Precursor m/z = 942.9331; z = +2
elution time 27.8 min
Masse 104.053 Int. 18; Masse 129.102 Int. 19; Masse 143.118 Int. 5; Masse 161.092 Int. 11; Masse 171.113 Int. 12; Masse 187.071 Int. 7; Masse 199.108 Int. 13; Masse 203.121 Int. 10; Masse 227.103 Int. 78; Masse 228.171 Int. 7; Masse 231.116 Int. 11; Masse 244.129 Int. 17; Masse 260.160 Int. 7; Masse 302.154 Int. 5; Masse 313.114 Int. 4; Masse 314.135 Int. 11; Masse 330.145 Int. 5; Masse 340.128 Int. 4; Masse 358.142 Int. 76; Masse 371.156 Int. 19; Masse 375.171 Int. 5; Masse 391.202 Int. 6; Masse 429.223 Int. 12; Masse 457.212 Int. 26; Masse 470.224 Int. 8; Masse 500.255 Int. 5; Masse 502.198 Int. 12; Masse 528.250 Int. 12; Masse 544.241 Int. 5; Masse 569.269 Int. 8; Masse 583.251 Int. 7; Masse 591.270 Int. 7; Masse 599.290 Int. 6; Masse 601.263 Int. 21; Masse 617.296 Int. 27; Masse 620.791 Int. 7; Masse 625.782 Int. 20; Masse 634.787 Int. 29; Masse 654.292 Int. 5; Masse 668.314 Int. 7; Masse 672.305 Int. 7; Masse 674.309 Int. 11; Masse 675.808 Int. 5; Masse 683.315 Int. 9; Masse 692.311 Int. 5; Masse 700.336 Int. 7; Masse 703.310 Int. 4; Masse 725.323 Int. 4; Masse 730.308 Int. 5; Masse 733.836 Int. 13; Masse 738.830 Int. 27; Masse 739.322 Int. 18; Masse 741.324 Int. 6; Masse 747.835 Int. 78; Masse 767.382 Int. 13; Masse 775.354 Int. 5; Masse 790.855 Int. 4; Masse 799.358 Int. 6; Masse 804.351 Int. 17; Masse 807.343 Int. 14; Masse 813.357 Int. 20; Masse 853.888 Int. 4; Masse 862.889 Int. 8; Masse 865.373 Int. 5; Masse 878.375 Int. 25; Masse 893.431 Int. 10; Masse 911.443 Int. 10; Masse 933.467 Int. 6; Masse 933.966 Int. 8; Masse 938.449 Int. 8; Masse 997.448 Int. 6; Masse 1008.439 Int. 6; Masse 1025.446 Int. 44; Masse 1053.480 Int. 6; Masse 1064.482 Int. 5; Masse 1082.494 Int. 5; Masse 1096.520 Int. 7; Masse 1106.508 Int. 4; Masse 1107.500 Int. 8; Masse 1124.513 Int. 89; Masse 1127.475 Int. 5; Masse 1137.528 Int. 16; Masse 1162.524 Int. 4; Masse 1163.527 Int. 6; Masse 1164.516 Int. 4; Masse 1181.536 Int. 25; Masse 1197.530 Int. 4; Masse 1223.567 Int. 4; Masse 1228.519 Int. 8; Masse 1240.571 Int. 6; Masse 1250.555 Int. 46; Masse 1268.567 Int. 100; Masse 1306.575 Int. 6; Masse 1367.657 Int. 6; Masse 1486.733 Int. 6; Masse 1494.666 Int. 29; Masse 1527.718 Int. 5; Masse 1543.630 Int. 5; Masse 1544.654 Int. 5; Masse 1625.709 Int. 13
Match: ADGNPNTHAFVGSPEMVAA
How sure: 0.99
Calculated mass: 1883.8472 Da
Precursor error: +2.4 ppm
Matched intensity: 75%
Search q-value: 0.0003
Source protein: Aconitate hydratase A (Celly_0466, F0R9H9)
Species: Cellulophaga lytica
Observed mass: 1883.852 Da
Peptide ends: one end was not made by the enzyme
Order not fixed by the main ion series: A1-D2, G3-N4, P5-H8
Peak identities:
104.053 → imm M
143.118 → VA-CO internal
161.092 → y2
171.113 → VA internal
187.071 → b2
199.108 → PE-CO internal
203.121 → MV-CO internal
227.103 → PE internal
231.116 → MV internal
244.129 → VGS internal
260.160 → y3
302.154 → MVA internal
314.135 → SPE internal
340.128 → b4-H2O
358.142 → PEM internal
371.156 → GSPE internal
391.202 → y4
457.212 → PEMV internal
528.250 → PEMVA internal
591.270 → b12 2+
599.290 → y6-H2O
617.296 → y6
625.782 → b13-H2O 2+
634.787 → b13 2+
668.314 → PNTHAF internal
674.309 → b14-H2O 2+
683.315 → b14 2+
738.830 → b15-H2O 2+
739.322 → b15-NH3 2+
747.835 → b15 2+
804.351 → b16-H2O 2+
807.343 → b8
813.357 → b16 2+
853.888 → b17-H2O 2+
862.889 → b17 2+
878.375 → b9
997.448 → a10
1025.446 → b10
1096.520 → a11
1106.508 → b11-H2O
1124.513 → b11
1163.527 → b12-H2O
1164.516 → b12-NH3
1181.536 → b12
1240.571 → a13
1250.555 → b13-H2O
1268.567 → b13
1494.666 → b15
1527.718 → y15
1625.709 → b16

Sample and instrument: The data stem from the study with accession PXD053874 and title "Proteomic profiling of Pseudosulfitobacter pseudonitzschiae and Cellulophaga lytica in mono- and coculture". Species in the dataset: Cellulophaga lytica and Pseudosulfitobacter pseudonitzschiae. Proteolysis: trypsin. Fragment spectra were generated by HCD and measured on Orbitrap Exploris 480.